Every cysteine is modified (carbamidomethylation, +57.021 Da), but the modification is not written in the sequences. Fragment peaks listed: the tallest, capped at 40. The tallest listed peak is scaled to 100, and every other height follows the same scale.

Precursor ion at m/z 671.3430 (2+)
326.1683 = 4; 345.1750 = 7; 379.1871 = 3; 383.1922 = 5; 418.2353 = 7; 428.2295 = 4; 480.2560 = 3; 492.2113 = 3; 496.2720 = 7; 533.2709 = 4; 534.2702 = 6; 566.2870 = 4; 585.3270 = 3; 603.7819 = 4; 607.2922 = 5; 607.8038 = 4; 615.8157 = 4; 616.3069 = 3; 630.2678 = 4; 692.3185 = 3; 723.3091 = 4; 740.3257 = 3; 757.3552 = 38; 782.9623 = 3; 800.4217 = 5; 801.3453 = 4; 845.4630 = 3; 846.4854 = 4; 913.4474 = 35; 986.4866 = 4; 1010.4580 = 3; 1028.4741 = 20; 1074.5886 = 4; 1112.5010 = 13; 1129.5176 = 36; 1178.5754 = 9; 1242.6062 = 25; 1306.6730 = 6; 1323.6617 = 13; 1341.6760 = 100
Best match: VITDGVSHDRDK - 99%
Monoisotopic mass: 1340.6684 Da
Precursor mass error: +2.2 ppm
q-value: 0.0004
From protein: Collagen alpha-5(VI) chain (Col6a5, A6H584)
Residues: 954-965
Taxon: Mus musculus
Cleavage: one end was not made by the enzyme
Stretches of unproven order: G5-V6, S7-H8, R10-K12
Fragment matches:
mz,ion
1341.68,prec
757.36,y6
1129.52,y10
913.45,y8
1242.61,y11
1028.47,y9
1112.50,y10-NH3
418.24,y3
533.27,y4
585.33,b6
1010.46,y9-H2O
740.33,y6-NH3
379.19,y6++

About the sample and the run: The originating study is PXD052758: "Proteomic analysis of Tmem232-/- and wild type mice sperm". Sampled organism(s): Mus musculus. The sample: material: sperm from caudal epididymis; time: 8 weeks old; multiplexed genotypes: Tmem232 knockout and wild type. Proteolysis was carried out with trypsin. Which instrument? timsTOF Pro. Charge deconvolution was applied to those fragments whose charge was readable.